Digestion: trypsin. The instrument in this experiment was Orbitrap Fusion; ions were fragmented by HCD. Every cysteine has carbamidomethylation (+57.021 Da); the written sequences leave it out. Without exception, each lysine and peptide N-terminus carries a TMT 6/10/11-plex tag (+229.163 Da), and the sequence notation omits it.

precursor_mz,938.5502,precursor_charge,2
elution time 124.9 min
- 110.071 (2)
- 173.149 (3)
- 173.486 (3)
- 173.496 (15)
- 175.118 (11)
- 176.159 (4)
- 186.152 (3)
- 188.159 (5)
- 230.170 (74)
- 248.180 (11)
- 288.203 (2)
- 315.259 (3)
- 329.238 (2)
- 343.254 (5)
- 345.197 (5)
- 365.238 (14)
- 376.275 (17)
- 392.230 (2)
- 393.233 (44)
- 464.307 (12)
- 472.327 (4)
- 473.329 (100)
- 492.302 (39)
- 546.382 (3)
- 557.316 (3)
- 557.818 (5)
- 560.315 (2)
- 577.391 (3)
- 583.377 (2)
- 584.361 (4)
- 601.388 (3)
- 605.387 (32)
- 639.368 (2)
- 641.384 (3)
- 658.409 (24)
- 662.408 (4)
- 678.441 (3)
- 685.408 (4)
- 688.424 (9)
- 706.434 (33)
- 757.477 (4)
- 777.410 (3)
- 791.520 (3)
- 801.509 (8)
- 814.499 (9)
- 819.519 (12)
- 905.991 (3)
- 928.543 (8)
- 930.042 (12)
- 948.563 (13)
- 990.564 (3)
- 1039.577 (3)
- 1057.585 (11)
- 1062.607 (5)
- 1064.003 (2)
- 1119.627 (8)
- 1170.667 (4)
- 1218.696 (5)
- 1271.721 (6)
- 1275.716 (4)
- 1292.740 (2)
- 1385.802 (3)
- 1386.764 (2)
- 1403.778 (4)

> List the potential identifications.
YVLTIENGVGQPK 0.99

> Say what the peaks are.
230.170 → whole tag
365.238 → a1
376.275 → y1
393.233 → b1
464.307 → a2
473.329 → y2
492.302 → b2
577.391 → a3
583.377 → y3-H2O
584.361 → y3-NH3
601.388 → y3
605.387 → b3
641.384 → y4-NH3
658.409 → y4
678.441 → a4
688.424 → b4-H2O
706.434 → b4
757.477 → y5
791.520 → a5
801.509 → b5-H2O
814.499 → y6
819.519 → b5
928.543 → y7
930.042 → p-NH3^2+
948.563 → b6
1039.577 → y8-H2O
1057.585 → y8
1062.607 → b7
1119.627 → b8
1170.667 → y9
1218.696 → b9
1271.721 → y10
1275.716 → b10
1403.778 → b11

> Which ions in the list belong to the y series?
y1, y2, y3, y4, y5, y6, y7, y8, y9 and y10.

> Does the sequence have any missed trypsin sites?
Zero missed sites.

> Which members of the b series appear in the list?
b1, b2, b3, b4, b5, b6, b7, b8, b9, b10 and b11.

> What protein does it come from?
Titin (A0A480SN35), residues 22117 to 22129 (not unique: other genes encoding it, 18).